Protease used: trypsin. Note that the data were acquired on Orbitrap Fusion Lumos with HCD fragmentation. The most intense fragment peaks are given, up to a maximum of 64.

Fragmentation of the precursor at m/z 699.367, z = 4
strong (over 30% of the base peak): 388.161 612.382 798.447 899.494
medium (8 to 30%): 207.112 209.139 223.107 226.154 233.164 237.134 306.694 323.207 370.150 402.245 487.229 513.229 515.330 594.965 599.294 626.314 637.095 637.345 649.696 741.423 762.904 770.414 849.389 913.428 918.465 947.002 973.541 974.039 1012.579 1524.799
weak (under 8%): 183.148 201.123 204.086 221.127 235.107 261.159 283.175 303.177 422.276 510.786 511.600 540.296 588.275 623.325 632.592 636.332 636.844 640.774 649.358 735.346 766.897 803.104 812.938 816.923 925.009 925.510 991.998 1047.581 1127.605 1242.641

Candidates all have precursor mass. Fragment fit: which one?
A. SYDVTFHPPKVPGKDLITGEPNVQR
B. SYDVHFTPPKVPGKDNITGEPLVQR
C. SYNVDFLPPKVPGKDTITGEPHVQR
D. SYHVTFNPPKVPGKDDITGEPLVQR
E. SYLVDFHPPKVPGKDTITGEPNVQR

D, SYHVTFNPPKVPGKDDITGEPLVQR. Matched b and y ion counts: 3 for A, 11 for B, 2 for C, 23 for D and 2 for E.

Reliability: 0.99
Peak assignments:
201.12,int(VT)
209.14,int(HV-CO)
223.11,a2
226.15,int(PK)
237.13,int(HV)
283.18,int(PGK)
303.18,y2
306.69,y5(2+)
323.21,int(PPK)
370.15,b3-H2O
388.16,b3
402.25,y3
422.28,int(PPKV)
487.23,b4
513.23,int(PGKDD)
515.33,y4
588.28,b5
594.97,b16(3+)
612.38,y5
626.31,int(PGKDDI)
636.84,y23(4+)
637.10,y23(4+) M+1
637.35,y23(4+) M+2
649.36,y18(3+)
649.70,y18(3+) M+1
735.35,b6
741.42,y6
762.90,y14(2+)
798.45,y7
803.10,y22(3+)
849.39,b7
899.49,y8
925.01,y17(2+)
925.51,y17(2+) M+1
973.54,y18(2+)
974.04,y18(2+) M+1
1012.58,y9
1127.61,y10
1242.64,y11
1524.80,y14